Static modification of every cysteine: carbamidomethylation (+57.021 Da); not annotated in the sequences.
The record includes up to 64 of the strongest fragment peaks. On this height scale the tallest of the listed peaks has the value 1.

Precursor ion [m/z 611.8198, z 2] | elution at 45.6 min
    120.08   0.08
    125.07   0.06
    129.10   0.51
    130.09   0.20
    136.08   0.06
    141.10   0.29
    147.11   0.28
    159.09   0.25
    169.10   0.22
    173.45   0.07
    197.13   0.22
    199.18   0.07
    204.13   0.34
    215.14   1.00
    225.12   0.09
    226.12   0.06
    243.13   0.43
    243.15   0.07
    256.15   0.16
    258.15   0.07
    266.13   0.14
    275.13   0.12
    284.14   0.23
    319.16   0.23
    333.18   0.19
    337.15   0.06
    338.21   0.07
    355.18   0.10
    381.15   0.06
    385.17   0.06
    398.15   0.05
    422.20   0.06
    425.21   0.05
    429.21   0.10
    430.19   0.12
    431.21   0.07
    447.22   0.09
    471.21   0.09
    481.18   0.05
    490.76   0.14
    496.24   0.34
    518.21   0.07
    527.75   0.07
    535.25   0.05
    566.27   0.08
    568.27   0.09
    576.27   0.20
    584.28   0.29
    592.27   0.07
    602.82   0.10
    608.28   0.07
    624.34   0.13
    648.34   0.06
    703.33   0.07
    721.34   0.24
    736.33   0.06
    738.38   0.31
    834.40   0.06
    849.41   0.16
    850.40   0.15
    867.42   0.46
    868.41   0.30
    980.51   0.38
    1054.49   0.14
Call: ELLENKYGEK, probability 99%
PTMs: none; Formula: C54H87N13O19; Monoisotopic mass: 1221.6241 Da; Precursor error: +0.8 ppm; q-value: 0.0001; Protein: Glucose-6-phosphate isomerase (pgi, Q8RHH5); Residues: 160-169; Protein's organism: Fusobacterium nucleatum; Neutral mass: 1221.625 Da
Peak labels: {"215.14": "a2", "129.10": "y1-H2O", "867.42": "y7", "243.13": "b2", "980.51": "y8", "496.24": "y4", "738.38": "y6", "147.11": "y1", "130.09": "y1-NH3", "333.18": "y3", "849.41": "y7-H2O", "850.40": "y7-NH3", "490.76": "y8(2+)", "624.34": "y5", "602.82": "p-H2O(2+)", "225.12": "b2-H2O", "338.21": "b3-H2O", "258.15": "y2-H2O", "243.15": "int(NK)", "136.08": "imm Y", "425.21": "y7-H2O(2+)", "535.25": "int(ENKY)"}

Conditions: The biological material was derived from Fusobacterium nucleatum subsp. nucleatum ATCC 23726. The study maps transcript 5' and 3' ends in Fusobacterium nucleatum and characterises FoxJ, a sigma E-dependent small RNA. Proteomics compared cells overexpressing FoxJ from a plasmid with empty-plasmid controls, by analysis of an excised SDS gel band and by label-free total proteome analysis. Sample conditions: strain: ATCC 23726; material: cells; genome: NZ_CP028109.1. The protease used was trypsin. These are HCD spectra acquired on Orbitrap Fusion.